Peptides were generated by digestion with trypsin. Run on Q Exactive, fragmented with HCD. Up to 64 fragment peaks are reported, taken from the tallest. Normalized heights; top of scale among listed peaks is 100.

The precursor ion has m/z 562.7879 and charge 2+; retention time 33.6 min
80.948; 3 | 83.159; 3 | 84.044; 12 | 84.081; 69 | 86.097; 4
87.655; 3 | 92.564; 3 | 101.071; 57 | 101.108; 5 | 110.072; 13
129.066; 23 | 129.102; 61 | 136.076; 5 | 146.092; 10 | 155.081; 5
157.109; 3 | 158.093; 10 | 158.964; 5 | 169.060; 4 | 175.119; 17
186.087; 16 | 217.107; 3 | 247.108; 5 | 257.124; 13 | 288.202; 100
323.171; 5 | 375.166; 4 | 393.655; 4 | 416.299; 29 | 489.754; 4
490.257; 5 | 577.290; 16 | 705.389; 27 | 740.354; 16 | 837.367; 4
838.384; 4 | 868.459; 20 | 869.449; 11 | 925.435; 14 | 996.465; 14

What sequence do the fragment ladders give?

The neutral mass is 1123.561 Da for the 2+ precursor at m/z 562.7879.

y series, C-terminal residue first, counted from water plus a proton (19.018):
y1 175.119: +156.101 = R
y2 288.202: +113.083 = L/I
y4 490.257: +202.055 = a gap consistent with D + S
y5 577.290: +87.033 = S
y6 740.354: +163.064 = Y
y8 925.435: +185.081 = a gap consistent with A + N, or G + Q
y9 996.465: +71.030 = A
Whole peptide (MH+) minus the last y ion: 128.10 = K

Sequence with mass gaps: KA<185.081>YS<202.055>LR. L stands for leucine or isoleucine, which have the same mass.

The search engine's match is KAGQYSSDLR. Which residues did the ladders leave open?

185.081 Da is GQ, whose residues add up to 185.080.
202.055 Da is SD, whose residues add up to 202.059.
Calculated mass 1123.562 Da; observed 1123.561 Da.

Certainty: secure
Fragment matches: 175.119 -> y1, 288.202 -> y2, 490.257 -> y4, 577.290 -> y5, 740.354 -> y6, 925.435 -> y8, 996.465 -> y9, 837.367 -> b8, 157.109 -> y1-H2O, 158.093 -> y1-NH3, 101.108 -> a1, 257.124 -> int. AGQ, 84.044 -> immonium Q-NH3, 84.081 -> immonium K-NH3, 86.097 -> immonium L/I, 101.071 -> immonium Q, 136.076 -> immonium Y